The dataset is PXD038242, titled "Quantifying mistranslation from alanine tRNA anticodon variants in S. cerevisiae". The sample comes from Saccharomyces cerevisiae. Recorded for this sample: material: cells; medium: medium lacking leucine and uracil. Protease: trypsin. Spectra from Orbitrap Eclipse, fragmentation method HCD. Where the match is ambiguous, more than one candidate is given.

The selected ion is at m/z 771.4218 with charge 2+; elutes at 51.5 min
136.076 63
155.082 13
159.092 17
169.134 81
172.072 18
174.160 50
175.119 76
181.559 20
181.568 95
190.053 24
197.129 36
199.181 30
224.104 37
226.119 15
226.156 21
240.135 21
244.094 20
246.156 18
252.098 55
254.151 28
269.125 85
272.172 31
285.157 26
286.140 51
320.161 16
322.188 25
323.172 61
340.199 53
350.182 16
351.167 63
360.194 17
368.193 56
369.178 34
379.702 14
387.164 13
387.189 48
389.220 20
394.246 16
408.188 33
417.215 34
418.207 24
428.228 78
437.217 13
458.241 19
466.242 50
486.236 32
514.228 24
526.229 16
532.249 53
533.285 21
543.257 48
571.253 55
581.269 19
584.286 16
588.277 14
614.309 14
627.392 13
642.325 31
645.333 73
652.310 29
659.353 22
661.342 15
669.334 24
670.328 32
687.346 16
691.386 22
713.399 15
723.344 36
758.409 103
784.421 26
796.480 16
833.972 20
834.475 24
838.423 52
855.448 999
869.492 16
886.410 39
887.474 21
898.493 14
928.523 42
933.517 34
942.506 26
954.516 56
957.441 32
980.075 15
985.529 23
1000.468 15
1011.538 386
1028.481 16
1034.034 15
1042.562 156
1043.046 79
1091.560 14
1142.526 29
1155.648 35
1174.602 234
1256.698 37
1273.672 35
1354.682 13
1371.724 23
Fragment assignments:
y1+ +R	175.119
y4+ +GGE	418.207
y5+ +N	532.249
y6+ +I	645.333
y6++	323.172
y8+ +K[Acetyl]I	928.523
y9+ +N	1042.562
y10+ +I	1155.648
y11+ +T	1256.698
y12+ +D	1371.724
b2+ +K[Acetyl]D	286.140
b3+ +T	387.189
b6+ +INK[Acetyl]	784.421
b3-H2O+	369.178
Best hit: K[Acetyl]DTINK[Acetyl]IINGGER, probability 0.90
Modified residues: acetylation on K1 and acetylation on K6
Theoretical neutral mass: 1540.8209 Da
Share of listed intensity explained: 15%
Bond coverage: 10 of 12
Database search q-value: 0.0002
Protein: Phosphatidylinositol transfer protein CSR1 (CSR1, Q06705)